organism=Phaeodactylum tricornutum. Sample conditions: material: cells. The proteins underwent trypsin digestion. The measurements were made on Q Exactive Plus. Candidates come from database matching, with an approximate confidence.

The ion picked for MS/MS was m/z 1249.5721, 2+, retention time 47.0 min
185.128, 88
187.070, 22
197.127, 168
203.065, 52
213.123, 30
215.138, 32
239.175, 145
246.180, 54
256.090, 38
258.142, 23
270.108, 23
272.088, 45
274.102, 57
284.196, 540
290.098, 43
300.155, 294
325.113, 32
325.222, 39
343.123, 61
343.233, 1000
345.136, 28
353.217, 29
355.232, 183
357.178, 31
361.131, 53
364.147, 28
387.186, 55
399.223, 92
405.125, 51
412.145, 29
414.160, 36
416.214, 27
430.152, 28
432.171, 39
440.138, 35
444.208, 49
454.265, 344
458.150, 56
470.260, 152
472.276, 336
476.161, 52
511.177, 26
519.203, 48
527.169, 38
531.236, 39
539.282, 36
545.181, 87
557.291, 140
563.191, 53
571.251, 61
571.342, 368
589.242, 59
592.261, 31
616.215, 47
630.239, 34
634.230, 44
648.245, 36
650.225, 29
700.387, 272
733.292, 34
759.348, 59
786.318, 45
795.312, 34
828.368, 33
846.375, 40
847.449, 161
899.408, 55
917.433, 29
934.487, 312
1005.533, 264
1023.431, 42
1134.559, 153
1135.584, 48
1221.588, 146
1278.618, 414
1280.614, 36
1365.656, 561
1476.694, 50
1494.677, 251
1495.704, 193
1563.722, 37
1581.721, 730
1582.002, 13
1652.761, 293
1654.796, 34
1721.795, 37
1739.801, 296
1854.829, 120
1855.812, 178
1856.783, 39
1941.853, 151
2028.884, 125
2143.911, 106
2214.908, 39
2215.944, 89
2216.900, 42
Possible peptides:
1. AVIADSSDSASESGSEASFEVEPVK 99%
Chemical formula: C104H164N26O45
Explained intensity: 80%
Cleavages seen: 21 of 24
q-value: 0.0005
Measured neutral mass: 2497.130 Da
Specificity: one end was not made by the enzyme
Explained peaks:
* 185.128 = internal IA
* 187.070 = internal AD
* 197.127 = internal PV
* 203.065 = internal DS
* 246.180 = y2
* 256.090 = internal ADS-H2O
* 272.088 = internal DSS-H2O
* 274.102 = internal ADS
* 284.196 = b3
* 290.098 = internal DSS
* 300.155 = internal IAD
* 325.222 = y3-H2O
* 343.233 = y3
* 355.232 = b4
* 364.147 = internal SFE
* 387.186 = internal IADS
* 399.223 = internal VIAD
* 405.125 = internal DSSD
* 454.265 = y4-H2O
* 470.260 = b5
* 472.276 = y4
* 539.282 = b6-H2O
* 557.291 = b6
* 571.342 = y5
* 700.387 = y6
* 759.348 = b8
* 828.368 = b9-H2O
* 846.375 = b9
* 847.449 = y7
* 899.408 = b10-H2O
* 917.433 = b10
* 934.487 = y8
* 1005.533 = y9
* 1134.559 = y10
* 1221.588 = y11
* 1278.618 = y12
* 1365.656 = y13
* 1476.694 = y14-H2O
* 1494.677 = y14
* 1563.722 = y15-H2O
* 1581.721 = y15
* 1652.761 = y16
* 1721.795 = y17-H2O
* 1739.801 = y17
* 1854.829 = y18
* 1941.853 = y19
* 2028.884 = y20
* 2143.911 = y21
* 2214.908 = y22